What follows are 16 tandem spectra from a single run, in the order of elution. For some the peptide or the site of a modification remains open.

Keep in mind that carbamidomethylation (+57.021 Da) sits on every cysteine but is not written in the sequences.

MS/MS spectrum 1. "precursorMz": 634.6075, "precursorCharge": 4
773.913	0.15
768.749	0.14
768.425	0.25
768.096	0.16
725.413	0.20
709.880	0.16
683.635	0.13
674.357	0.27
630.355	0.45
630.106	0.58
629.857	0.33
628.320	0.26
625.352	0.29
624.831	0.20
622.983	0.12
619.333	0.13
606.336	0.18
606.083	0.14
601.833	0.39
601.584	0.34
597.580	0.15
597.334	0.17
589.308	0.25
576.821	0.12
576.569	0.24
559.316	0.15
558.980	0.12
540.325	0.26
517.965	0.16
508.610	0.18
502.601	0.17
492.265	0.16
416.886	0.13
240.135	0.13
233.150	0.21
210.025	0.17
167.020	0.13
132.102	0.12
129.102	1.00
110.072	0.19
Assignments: {"y1 +L": 132.102, "y2 +T": 233.150, "y5 +EKE": 619.333, "y14³⁺": 517.965, "b5": 540.325, "b9²⁺": 492.265, "b11²⁺ +GH": 589.308, "b12²⁺ +A": 624.831, "b12³⁺": 416.886, "b13²⁺ +V": 674.357, "b14²⁺ +A": 709.880, "b15²⁺ +K": 773.913, "b16³⁺ +K": 558.980, "b21³⁺": 768.096, "precursor-H2O⁴⁺": 629.857, "precursor-NH3⁴⁺": 630.106, "immonium H": 110.072, "b16³⁺+i": 559.316, "precursor-NH3⁴⁺+i": 630.355, "b21³⁺+i": 768.425}
Assignment: RAQLAKAEDGHAVAKKQLEKETL via the M+1 peak (confidence 99%)
Monoisotopic mass: 2533.3976 Da; Order not fixed by the main ion series: R1-A5, K6-D9, G10-H11, Q17-L18, E19-E21

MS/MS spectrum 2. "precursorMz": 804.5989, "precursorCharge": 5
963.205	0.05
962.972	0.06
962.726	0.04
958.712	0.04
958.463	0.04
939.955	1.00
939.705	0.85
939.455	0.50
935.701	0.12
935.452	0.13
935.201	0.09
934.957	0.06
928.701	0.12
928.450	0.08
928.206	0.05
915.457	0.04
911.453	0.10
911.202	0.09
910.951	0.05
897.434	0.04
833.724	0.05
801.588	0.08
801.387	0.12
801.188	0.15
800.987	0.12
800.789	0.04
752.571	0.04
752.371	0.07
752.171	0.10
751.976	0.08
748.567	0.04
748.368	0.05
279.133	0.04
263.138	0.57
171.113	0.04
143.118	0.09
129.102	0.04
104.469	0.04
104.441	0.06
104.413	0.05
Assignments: {"y2 +PF": 263.138, "b2 +AV": 171.113, "b8": 915.457, "b23³⁺": 833.724, "b8-H2O": 897.434, "a2": 143.118, "precursor-NH3⁵⁺": 800.789, "precursor-NH3⁵⁺+i": 800.987, "precursor-NH3⁵⁺+2i": 801.188, "precursor-NH3⁵⁺+3i": 801.387}
Assignment: AVDDEEKKKSPSESTEEKAN(deam)GTHPKTISRIGSTTNPF via the M+2 peak (confidence 45%) / AVDDEEKKKSPSESTEEKANGTHPKTISRIGSTTN(deam)PF via the M+2 peak (confidence 10%) / none of these (confidence 45%)

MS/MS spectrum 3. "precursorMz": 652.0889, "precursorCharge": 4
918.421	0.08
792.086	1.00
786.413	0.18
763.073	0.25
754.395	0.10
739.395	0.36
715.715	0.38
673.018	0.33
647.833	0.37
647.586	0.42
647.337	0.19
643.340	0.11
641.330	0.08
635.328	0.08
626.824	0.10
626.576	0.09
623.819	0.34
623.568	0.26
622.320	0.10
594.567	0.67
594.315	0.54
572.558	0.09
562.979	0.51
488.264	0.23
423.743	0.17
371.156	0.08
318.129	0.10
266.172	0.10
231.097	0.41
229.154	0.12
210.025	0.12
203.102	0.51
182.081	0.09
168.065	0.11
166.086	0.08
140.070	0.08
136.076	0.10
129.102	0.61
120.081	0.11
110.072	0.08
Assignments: {"y4²⁺": 266.172, "y7²⁺ +VSE": 423.743, "y8²⁺ +E": 488.264, "y15³⁺": 562.979, "y18³⁺ +NTD": 673.018, "y19³⁺ +K": 715.715, "y20³⁺ +A": 739.395, "y21³⁺ +A": 763.073, "y21⁴⁺": 572.558, "y22³⁺ +S": 792.086, "y22⁴⁺": 594.315, "y23⁴⁺ +E": 626.576, "b2 +TE": 231.097, "b3 +S": 318.129, "b9": 918.421, "b4-H2O": 371.156, "a2": 203.102, "precursor-H2O⁴⁺": 647.337, "precursor-NH3⁴⁺": 647.586, "y22⁴⁺+i": 594.567, "y23⁴⁺+i": 626.824, "precursor-NH3⁴⁺+i": 647.833}
Assignment: TESAAKNTDAVRAAKDEVSESRRL via the M+1 peak (confidence 90%)
Monoisotopic mass: 2603.3263 Da; Order not fixed by the main ion series: N7-D9, A10-D16, V18-E20, S21-L24

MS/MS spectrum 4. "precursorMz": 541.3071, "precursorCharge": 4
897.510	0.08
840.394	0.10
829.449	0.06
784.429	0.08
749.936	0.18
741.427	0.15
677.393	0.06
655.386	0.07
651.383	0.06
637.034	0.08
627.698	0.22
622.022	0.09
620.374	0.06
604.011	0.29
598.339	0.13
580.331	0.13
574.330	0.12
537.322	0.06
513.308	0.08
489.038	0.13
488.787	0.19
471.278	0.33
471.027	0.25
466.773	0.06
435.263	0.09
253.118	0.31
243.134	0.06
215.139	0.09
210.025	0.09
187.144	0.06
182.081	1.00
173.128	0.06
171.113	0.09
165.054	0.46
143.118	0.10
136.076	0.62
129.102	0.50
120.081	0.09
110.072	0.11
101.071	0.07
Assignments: {"y1 +Y": 182.081, "y2 +A": 253.118, "b5": 655.386, "b6 +E": 784.429, "b7 +I": 897.510, "b8²⁺ +K": 513.308, "b10²⁺ +TL": 620.374, "b11²⁺ +N": 677.393, "b12²⁺ +Q": 741.427, "b13³⁺ +K": 537.322, "b14³⁺ +E": 580.331, "b15³⁺ +A": 604.011, "b16³⁺ +V": 637.034, "internal AV-CO": 143.118, "internal AV": 171.113, "internal TL-CO": 187.144, "internal TL": 215.139, "internal EI": 243.134, "immonium Q": 101.071, "immonium Y": 136.076}
Assignment: REKLQEIKTLNQKEAVAY via the M+1 peak (confidence 99%)
Monoisotopic mass: 2160.1903 Da; Order not fixed by the main ion series: R1-Q5, T9-L10

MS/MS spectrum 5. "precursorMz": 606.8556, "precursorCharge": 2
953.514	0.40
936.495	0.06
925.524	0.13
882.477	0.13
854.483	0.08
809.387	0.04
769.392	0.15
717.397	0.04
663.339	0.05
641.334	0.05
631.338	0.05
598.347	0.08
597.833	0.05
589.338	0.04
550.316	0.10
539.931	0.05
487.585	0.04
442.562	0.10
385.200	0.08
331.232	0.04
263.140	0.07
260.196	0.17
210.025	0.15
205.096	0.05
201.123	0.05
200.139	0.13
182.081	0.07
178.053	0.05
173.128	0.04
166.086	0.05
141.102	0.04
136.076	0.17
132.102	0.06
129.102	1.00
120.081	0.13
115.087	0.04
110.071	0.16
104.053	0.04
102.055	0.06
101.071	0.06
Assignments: {"y1 +L": 132.102, "y2 +K": 260.196, "y3 +A": 331.232, "b7": 641.334, "b8 +Q": 769.392, "b8²⁺": 385.200, "b9 +L": 882.477, "b10 +A": 953.514, "b10-NH3": 936.495, "a9": 854.483, "a10": 925.524, "precursor-NH3²⁺": 598.347, "immonium Q": 101.071, "immonium E": 102.055}
Assignment: GLARGGEQLAKL (confidence 90%)
Monoisotopic mass: 1211.6986 Da; Order not fixed by the main ion series: G1-E7

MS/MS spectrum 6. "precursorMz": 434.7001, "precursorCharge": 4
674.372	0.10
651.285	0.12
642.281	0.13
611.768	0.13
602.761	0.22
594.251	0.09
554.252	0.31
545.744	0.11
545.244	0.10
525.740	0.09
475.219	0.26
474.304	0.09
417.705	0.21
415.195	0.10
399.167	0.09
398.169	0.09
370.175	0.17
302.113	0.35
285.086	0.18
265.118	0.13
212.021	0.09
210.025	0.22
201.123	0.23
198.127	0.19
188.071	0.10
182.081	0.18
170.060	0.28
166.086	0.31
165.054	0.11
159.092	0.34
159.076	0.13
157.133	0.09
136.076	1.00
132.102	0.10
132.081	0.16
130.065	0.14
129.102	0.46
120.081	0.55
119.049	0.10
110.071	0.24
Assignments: {"y1 +Y": 182.081, "y5": 674.372, "y6²⁺ +C": 417.705, "y7²⁺ +D": 475.219, "y8²⁺ +T": 525.740, "y9²⁺ +G": 554.252, "y10²⁺ +D": 611.768, "b2 +WD": 302.113, "b3 +I": 415.195, "y9-H2O²⁺": 545.244, "y9-NH3²⁺": 545.744, "y10-H2O²⁺": 602.761, "y11-H2O²⁺": 651.285, "internal GT": 159.076, "immonium H": 110.071, "immonium Y": 136.076, "immonium W": 159.092}
Assignment: WDIPDGTDCHRKAY via the M+2 peak (confidence 99%)
Monoisotopic mass: 1732.7628 Da; Order not fixed by the main ion series: W1-D2, H10-A13

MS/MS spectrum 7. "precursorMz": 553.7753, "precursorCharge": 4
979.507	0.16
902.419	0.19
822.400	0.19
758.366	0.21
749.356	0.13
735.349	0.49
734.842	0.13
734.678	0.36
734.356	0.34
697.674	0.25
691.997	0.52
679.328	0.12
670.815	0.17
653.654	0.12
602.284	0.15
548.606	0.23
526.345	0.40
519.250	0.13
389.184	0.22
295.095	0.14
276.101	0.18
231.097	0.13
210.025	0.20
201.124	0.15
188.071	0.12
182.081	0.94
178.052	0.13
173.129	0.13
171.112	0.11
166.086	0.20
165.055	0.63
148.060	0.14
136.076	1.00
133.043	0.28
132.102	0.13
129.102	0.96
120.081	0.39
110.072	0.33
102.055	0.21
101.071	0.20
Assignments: {"y1 +Y": 182.081, "b15²⁺": 822.400, "b15³⁺": 548.606, "b16²⁺ +C": 902.419, "immonium Q": 101.071, "immonium E": 102.055, "immonium H": 110.072, "immonium C(cam)": 133.043, "immonium Y": 136.076}
Assignment: SGKSVAHEDIKYEQACILY via the M+1 peak (confidence 60%) / none of these (confidence 40%)

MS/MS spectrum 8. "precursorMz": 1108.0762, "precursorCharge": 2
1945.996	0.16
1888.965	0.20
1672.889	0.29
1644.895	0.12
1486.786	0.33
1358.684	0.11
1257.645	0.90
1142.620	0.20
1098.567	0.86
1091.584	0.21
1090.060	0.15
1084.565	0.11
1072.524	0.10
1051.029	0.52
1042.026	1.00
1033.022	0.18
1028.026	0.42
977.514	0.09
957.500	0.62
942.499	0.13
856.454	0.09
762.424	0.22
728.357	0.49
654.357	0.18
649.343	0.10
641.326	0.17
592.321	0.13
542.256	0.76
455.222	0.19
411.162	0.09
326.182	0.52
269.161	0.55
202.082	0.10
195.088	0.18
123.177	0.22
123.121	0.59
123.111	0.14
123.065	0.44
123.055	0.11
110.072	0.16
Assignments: {"y2 +HL": 269.161, "y3 +G": 326.182, "y4 +E": 455.222, "y5 +S": 542.256, "y6 +V": 641.326, "y7 +S": 728.357, "y8 +K": 856.454, "y9 +T": 957.500, "y10 +D": 1072.524, "b2 +SN": 202.082, "b8": 942.499, "b10 +SL": 1142.620, "b11 +D": 1257.645, "b12 +T": 1358.684, "b13 +K": 1486.786, "b15 +SV": 1672.889, "b17 +SE": 1888.965, "b18 +G": 1945.996, "b19²⁺ +H": 1042.026, "b19-H2O²⁺": 1033.022, "a15": 1644.895, "precursor-H2O²⁺": 1098.567, "internal GH": 195.088, "internal SEGH": 411.162, "immonium H": 110.072}
Assignment: SNLQIRETSLDTKSVSEGHL via the M+1 peak (confidence 99%)
Monoisotopic mass: 2213.1288 Da; Order not fixed by the main ion series: S1-N2, L3-T8, S9-L10

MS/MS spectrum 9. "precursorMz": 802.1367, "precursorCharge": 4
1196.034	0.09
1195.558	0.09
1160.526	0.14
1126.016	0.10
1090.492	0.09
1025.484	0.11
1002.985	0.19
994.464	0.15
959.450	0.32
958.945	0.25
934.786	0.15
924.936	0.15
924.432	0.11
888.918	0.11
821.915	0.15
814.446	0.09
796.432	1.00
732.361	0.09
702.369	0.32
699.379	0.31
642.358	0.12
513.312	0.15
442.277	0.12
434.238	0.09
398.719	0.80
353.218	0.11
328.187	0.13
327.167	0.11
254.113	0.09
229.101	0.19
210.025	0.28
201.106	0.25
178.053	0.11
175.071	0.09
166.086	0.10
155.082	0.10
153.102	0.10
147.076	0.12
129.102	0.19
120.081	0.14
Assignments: {"y4": 442.277, "y5 +A": 513.312, "y6 +E": 642.358, "y7 +G": 699.379, "y8 +P": 796.432, "y8²⁺": 398.719, "y9²⁺ +A": 434.238, "b2 +SS": 175.071, "b20²⁺": 1025.484, "b3-H2O": 254.113, "b23-NH3²⁺": 1160.526, "b24-NH3²⁺": 1196.034, "a2": 147.076, "internal PG": 155.082, "internal PM-CO": 201.106, "internal PM": 229.101, "internal ASAP": 327.167, "immonium F": 120.081}
Assignment: SSPMPSATPREPENHFVGGAEASAPGEAGRPL via the M+2 peak (confidence 85%) / none of these (confidence 15%)
Monoisotopic mass: 3202.5102 Da; Order not fixed by the main ion series: P3-A20, E21-S23, G29-L32

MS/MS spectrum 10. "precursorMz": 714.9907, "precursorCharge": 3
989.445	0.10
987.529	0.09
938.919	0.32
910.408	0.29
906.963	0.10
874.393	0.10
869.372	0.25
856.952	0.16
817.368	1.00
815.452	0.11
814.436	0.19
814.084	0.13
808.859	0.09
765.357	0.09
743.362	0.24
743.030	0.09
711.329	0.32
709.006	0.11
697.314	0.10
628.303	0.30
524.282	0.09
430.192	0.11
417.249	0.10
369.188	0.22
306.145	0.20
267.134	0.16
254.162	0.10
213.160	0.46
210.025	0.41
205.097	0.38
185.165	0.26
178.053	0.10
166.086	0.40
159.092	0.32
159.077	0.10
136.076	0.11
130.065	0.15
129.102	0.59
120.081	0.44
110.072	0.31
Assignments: {"y1 +F": 166.086, "y2 +T": 267.134, "b2 +RP": 254.162, "b3 +D": 369.188, "b9": 869.372, "b14²⁺": 711.329, "b16²⁺ +PD": 817.368, "b17²⁺ +W": 910.408, "b18²⁺ +G": 938.919, "b19²⁺ +T": 989.445, "y3-H2O": 306.145, "b16-NH3²⁺": 808.859, "internal GT": 159.077, "immonium F": 120.081, "immonium W": 159.092}
Assignment: RPDSPGSGN(deam)ARPNNPDWGTF (confidence 80%) / none of these (confidence 20%)

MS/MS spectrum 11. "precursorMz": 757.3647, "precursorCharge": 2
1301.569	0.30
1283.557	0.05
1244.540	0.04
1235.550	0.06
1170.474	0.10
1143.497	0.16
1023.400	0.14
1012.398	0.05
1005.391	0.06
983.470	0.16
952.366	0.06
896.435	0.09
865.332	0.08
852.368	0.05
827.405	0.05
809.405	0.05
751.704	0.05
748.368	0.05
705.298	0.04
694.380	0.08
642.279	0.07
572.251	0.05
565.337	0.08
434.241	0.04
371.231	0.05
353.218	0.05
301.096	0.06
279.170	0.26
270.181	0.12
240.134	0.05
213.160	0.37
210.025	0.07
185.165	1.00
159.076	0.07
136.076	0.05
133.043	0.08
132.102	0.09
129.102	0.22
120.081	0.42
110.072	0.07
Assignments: {"y1 +L": 132.102, "y2 +F": 279.170, "y5 +KSA": 565.337, "y6 +E": 694.380, "y7 +D": 809.405, "y8 +S": 896.435, "y9 +S": 983.470, "y10 +C": 1143.497, "y10²⁺": 572.251, "y11 +T": 1244.540, "y12 +G": 1301.569, "b2 +VI": 213.160, "b3 +G": 270.181, "b4 +T": 371.231, "b12": 1235.550, "y12-H2O": 1283.557, "y12-H2O²⁺": 642.279, "b4-H2O": 353.218, "a2": 185.165, "precursor-H2O²⁺": 748.368, "internal GT": 159.076, "internal KSAF": 434.241, "immonium F": 120.081, "immonium C(cam)": 133.043}
Assignment: VIGTCSSDEKSAFL (confidence 99%)
Monoisotopic mass: 1512.7130 Da; Order not fixed by the main ion series: V1-I2, K10-A12

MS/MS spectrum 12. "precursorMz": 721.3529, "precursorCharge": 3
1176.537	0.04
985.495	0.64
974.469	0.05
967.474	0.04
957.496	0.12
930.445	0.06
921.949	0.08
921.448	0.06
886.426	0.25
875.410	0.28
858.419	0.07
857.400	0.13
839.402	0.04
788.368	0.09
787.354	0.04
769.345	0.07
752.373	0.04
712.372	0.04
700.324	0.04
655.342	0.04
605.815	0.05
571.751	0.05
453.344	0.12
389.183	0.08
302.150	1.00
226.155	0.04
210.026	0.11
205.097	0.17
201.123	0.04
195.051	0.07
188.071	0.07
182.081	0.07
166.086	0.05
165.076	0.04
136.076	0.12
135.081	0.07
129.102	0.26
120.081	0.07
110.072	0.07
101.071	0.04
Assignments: {"y1 +W": 205.097, "y2 +P": 302.150, "y3 +S": 389.183, "y11": 1176.537, "b6": 700.324, "b7 +S": 787.354, "b8 +V": 886.426, "b9 +V": 985.495, "b11²⁺ +PK": 605.815, "b18²⁺": 930.445, "b7-H2O": 769.345, "b9-H2O": 967.474, "b18-H2O²⁺": 921.448, "b18-NH3²⁺": 921.949, "a9": 957.496, "internal PK": 226.155}
Assignment: ERGEEVSVVPKTSASTDSPW via the M+1 peak (confidence 90%)
Monoisotopic mass: 2160.0335 Da; Order not fixed by the main ion series: E1-V6, P10-K11, T12-D17

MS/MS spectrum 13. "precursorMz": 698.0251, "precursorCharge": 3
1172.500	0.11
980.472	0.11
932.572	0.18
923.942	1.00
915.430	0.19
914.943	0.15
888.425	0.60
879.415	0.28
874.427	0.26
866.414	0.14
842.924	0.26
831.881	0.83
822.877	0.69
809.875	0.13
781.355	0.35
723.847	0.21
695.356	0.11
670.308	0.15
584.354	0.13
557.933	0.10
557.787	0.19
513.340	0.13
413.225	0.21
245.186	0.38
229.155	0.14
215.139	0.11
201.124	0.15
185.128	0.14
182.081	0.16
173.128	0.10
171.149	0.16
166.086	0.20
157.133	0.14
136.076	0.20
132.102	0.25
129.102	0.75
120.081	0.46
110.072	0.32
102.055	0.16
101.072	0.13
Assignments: {"y1 +L": 132.102, "y2 +L": 245.186, "b4": 413.225, "b7 +PGQ": 695.356, "b10 +GGG": 866.414, "b12 +GG": 980.472, "b16²⁺": 723.847, "b17²⁺ +D": 781.355, "b18²⁺ +T": 831.881, "b19²⁺ +L": 888.425, "b20²⁺ +A": 923.942, "b18-H2O²⁺": 822.877, "b19-H2O²⁺": 879.415, "b20-H2O²⁺": 914.943, "b20-NH3²⁺": 915.430, "internal LA-CO": 157.133, "internal LS-CO": 173.128, "internal LA": 185.128, "internal LS": 201.124, "internal TL": 215.139, "immonium Q": 101.072, "immonium E": 102.055, "immonium H": 110.072}
Assignment: RQGAPGQGGGGGLSHEDTLALL via the M+1 peak (confidence 90%)
Monoisotopic mass: 2090.0505 Da; Order not fixed by the main ion series: R1-A4, P5-Q7, L13-E16

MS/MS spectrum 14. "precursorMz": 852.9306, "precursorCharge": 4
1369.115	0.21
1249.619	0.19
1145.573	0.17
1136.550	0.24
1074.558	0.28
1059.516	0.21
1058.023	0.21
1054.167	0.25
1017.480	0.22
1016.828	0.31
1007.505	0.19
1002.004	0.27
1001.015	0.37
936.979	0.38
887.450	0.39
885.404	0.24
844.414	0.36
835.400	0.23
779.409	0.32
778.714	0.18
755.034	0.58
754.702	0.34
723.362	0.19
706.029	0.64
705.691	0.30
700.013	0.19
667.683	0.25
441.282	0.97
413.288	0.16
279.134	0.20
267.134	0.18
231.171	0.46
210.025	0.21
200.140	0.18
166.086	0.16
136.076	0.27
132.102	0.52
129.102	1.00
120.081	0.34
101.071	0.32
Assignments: {"y1 +L": 132.102, "y2 +V": 231.171, "y9": 1074.558, "b2 +KA": 200.140, "b5 +AAV": 441.282, "b14²⁺": 779.409, "b16²⁺ +SE": 887.450, "b17²⁺ +V": 936.979, "b18²⁺ +Q": 1001.015, "b18³⁺": 667.683, "b19²⁺ +N": 1058.023, "b19³⁺": 705.691, "b20³⁺ +M(ox)": 754.702, "b27³⁺": 1016.828, "b28³⁺ +Q": 1059.516, "a5": 413.288, "immonium Q": 101.071, "immonium F": 120.081, "b19³⁺+i": 706.029, "b20³⁺+i": 755.034}
Assignment: KAAAVPVEFQEHHLSEVQNM(ox)ASEEKLEQVL via the M+2 peak (confidence 90%)
Monoisotopic mass: 3405.6875 Da; Order not fixed by the main ion series: K1-A2, A3-V5, P6-L14, S15-E16, S22-E27

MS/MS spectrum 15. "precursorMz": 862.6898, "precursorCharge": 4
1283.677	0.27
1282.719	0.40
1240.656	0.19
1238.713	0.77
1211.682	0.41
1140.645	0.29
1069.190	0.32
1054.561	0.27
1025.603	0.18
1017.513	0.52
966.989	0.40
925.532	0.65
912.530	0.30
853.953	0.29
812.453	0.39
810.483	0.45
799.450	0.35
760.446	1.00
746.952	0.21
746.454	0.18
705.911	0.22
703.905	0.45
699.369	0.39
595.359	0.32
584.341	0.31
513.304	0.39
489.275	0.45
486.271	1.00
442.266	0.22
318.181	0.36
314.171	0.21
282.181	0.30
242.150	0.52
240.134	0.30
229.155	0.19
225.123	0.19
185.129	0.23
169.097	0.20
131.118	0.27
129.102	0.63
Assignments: {"y4": 489.275, "y17²⁺": 966.989, "y18²⁺ +T": 1017.513, "b2 +IQ": 242.150, "b2-NH3": 225.123}
Assignment: IQGNDLKIDESSLTGESDQVRKSVDKDPM(ox)LL via the M+1 peak (confidence 60%) / none of these (confidence 40%)

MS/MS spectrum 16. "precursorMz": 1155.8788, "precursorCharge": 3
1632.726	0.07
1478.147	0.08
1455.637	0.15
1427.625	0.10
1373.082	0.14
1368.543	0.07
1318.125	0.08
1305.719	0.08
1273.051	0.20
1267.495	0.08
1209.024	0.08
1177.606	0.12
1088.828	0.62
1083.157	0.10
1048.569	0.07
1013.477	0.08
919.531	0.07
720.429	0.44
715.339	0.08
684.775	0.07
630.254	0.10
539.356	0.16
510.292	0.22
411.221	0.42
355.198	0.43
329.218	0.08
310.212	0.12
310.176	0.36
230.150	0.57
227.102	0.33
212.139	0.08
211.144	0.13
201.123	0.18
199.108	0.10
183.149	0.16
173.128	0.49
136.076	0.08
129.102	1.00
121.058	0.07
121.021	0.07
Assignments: {"y2 +KY": 310.176, "y3 +T": 411.221, "y4 +V": 510.292, "y6 +PI": 720.429, "y8 +AQ": 919.531, "y9 +E": 1048.569, "y10 +E": 1177.606, "y11 +K": 1305.719, "y22²⁺": 1318.125, "y24²⁺ +CD": 1455.637, "y27²⁺ +PEK": 1632.726, "b2 +SL": 201.123, "b6": 715.339, "b11": 1368.543, "b11²⁺": 684.775, "b20²⁺": 1209.024, "b23²⁺ +EAQ": 1373.082, "b25²⁺ +PI": 1478.147, "a2": 173.128, "internal LP-CO": 183.149, "internal PE-CO": 199.108, "internal LP": 211.144, "internal TK-H2O": 212.139, "internal PE": 227.102, "internal TK": 230.150, "internal PIV": 310.212, "internal VTK": 329.218, "internal PEK": 355.198, "internal PIVTK": 539.356, "internal PEKCD": 630.254, "immonium Y": 136.076}
Assignment: SLPEKCDYMDEVTYGELEKEEAQPIVTKY via the M+1 peak (confidence 90%)
Monoisotopic mass: 3463.6051 Da; Order not fixed by the main ion series: S1-L2, P3-K5, Y8-E11, V12-E18, A22-Q23, P24-I25, K28-Y29

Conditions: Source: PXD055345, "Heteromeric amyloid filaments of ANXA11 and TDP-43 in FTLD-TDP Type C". Sample from Homo sapiens. The sample: material: prefrontal cortex, sarkosyl-insoluble filament extract; clinical group: FTLD-TDP type C; extract: sarkosyl-insoluble, chymotrypsin digest; fraction: 3. The peptides result from digestion with chymotrypsin. Instrument and fragmentation method: Q Exactive Plus, HCD.